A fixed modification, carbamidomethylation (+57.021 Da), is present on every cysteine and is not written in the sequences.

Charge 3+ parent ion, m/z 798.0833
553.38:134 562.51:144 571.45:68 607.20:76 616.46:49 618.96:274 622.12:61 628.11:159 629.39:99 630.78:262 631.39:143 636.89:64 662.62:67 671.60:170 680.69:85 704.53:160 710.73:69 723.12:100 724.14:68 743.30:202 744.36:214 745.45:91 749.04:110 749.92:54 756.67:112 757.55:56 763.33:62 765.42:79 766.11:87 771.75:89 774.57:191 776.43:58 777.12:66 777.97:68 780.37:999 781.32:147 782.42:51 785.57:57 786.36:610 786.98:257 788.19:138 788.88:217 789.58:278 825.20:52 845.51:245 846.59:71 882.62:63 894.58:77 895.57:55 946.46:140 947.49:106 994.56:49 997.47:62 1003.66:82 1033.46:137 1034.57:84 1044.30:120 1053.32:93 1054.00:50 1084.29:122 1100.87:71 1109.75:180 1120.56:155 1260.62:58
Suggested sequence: EPPPPKPVDTTLSSTTDNQVLR (very strong, 99%)
Calculated mass: 2391.2282 Da
Precursor mass error: -0.0 ppm
Matched intensity: 26%
Backbone bonds with an ion: 10 of 21
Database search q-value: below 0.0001
Precursor neutral mass: 2391.228 Da
Marked peaks: 629.39 (y5+); 636.89 (b12++); 743.30 (b7+); 744.36 (y6+); 745.45 (y6+ M+1); 774.57 (b15++); 845.51 (y7+); 846.59 (y7+ M+1); 882.62 (b17++); 946.46 (y8+); 947.49 (y8+ M+1); 1003.66 (b19++); 1033.46 (y9+); 1034.57 (y9+ M+1); 1053.32 (b20++); 1109.75 (b21++); 1120.56 (y10+)

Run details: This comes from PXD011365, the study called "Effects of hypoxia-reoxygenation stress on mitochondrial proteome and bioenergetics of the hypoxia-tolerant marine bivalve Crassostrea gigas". The sample was sourced from Magallana gigas. The study asks how hypoxia-reoxygenation stress changes mitochondrial function and the mitochondrial proteome and phosphoproteome of the hypoxia-tolerant Pacific oyster. Gill mitochondria from oysters exposed to normoxia (control), 24 h hypoxia, or hypoxia followed by 1 h reoxygenation were analysed. Total mitochondrial proteome (n=3 per condition) and phosphoprotein-enriched fractions (n=5 per condition) were measured. Conditions of this sample: material: gill mitochondria; extract: phosphoprotein-enriched mitochondrial proteins. The protein sample was treated with trypsin for digestion. Fragment m/z values are accurate only to about 0.5.